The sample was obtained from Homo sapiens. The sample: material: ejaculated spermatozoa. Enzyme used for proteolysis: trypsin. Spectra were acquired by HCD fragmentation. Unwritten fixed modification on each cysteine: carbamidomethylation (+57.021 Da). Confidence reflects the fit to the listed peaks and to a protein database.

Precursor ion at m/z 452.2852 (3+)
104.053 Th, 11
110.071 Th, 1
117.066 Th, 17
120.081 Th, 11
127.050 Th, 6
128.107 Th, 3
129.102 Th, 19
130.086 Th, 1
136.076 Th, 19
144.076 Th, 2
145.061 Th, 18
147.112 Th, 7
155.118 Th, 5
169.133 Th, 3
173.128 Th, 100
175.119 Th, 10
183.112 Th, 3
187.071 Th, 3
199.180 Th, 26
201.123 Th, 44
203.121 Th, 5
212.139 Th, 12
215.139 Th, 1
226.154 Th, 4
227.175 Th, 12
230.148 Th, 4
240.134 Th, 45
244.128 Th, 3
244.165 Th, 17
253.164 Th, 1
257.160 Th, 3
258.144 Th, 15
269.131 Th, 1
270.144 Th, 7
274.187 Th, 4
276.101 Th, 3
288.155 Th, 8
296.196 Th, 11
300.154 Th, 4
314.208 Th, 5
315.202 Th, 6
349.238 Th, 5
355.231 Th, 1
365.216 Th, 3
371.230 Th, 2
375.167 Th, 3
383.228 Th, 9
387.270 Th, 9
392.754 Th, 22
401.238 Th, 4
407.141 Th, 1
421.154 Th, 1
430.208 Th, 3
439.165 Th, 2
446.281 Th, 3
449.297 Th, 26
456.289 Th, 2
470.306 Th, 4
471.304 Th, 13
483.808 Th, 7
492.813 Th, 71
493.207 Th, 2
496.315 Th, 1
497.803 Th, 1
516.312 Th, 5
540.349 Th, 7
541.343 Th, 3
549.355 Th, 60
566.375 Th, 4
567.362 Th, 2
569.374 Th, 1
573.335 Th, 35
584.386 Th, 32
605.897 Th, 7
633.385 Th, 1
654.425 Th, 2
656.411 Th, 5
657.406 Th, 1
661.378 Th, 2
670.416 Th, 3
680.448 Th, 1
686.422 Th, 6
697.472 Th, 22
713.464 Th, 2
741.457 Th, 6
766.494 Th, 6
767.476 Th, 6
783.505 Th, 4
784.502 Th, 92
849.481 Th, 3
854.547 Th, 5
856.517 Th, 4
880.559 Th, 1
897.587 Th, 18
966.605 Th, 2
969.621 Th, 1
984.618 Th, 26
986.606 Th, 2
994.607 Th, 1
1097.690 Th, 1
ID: GSILSLSLLRAPK (confidence 0.99)
Elemental formula: C61H111N17O17 | Calculated monoisotopic mass: 1353.8344 Da | Precursor mass error: -0.5 ppm | Backbone bonds with an ion: 11 of 12 | Protein match: Alpha-mannosidase 2C1 (MAN2C1, Q9NTJ4) | Location: 879-891 | Protein's organism: Homo sapiens
Explained peaks: y1 147.112; y2 244.165; y3 315.202; y4 471.304; y5 584.386; y6 697.472; y6^2 349.238; y7 784.502; y7^2 392.754; y8 897.587; y8^2 449.297; y9 984.618; y9^2 492.813; y10^2 549.355; y11^2 605.897; b2 145.061; b3 258.144; b4 371.230; y1-18 129.102; y1-17 130.086; y2-18 226.154; y5-17 567.362; y6-17 680.448; y7-18 766.494; y7-17 767.476; y8-17 880.559; y9-18 966.605; y9-18^2 483.808; y10-18^2 540.349; b2-18 127.050; b3-18 240.134; a2 117.066; a3 230.148; p-18^3 446.281; int SI-28 173.128; int SI-18 183.112; int IL-28 199.180; int SI 201.123; int IL 227.175; int SLS-18 270.144; int SLS 288.155; int SIL-18 296.196; int SIL 314.208; int SILS 401.238; int SLLR 470.306